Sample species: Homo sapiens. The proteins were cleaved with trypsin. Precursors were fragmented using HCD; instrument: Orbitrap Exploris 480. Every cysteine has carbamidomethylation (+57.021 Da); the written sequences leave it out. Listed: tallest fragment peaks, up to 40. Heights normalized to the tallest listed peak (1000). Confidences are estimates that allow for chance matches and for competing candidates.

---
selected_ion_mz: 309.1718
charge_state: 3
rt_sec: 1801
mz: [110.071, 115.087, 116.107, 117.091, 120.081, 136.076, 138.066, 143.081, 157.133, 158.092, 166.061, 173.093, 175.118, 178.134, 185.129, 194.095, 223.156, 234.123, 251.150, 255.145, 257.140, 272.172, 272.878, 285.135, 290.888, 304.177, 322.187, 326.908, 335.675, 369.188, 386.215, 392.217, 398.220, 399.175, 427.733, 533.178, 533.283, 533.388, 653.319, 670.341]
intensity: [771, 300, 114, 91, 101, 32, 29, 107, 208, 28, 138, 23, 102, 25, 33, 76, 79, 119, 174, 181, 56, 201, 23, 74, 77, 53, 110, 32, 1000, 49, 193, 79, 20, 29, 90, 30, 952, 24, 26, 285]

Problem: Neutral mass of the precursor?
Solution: 924.494 Da, found by subtracting 1.00728 from the m/z and multiplying the difference by 3.

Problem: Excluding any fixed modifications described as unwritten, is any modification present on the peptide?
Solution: Modifications to report: none.

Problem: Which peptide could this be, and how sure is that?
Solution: AALHFNPR
Estimated confidence: firm
Also possible: none found

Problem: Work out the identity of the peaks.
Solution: y(5)++ at 335.675; y(4) at 533.283; imm(H) at 110.071; a(2) at 115.087; y(5) at 670.341; int(AL-CO) at 157.133; y(2) at 272.172; y(3) at 386.215; y(2)-NH3 at 255.145; int(LH) at 251.150; int(ALH) at 322.187; b(2) at 143.081; y(1) at 175.118; imm(F) at 120.081; y(7)++ at 427.733; y(6)++ at 392.217; int(LH-CO) at 223.156; int(HF) at 285.135; int(HF-CO) at 257.140; y(3)-NH3 at 369.188; int(AL) at 185.129; int(HFN) at 399.175; y(1)-NH3 at 158.092; y(5)-NH3 at 653.319; int(LHF) at 398.220

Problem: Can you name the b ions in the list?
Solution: b2.

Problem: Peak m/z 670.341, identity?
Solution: It is y(5) at m/z 670.341: the last 5 residues (HFNPR), charge 1+.